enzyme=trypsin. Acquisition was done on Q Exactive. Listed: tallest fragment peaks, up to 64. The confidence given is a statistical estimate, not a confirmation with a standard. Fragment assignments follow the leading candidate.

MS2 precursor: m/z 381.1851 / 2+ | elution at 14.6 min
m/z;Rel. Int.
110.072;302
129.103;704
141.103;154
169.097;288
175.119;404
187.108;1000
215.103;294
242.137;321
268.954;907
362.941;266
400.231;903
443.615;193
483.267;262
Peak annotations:
175.12: y(1) +R
400.23: y(4) +PAG
215.10: b(2) +DV
483.27: y(5)-CH4SO
187.11: a(2)
141.10: internal PA-CO
169.10: internal PA
Rank 1: DVM[Oxidation]PAGR [95%]
Mods: oxidation on M3
Error: +2.5 ppm
Share of listed intensity explained: 55%
Cleavages seen: 3 of 6
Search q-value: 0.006
Observed mass: 760.356 Da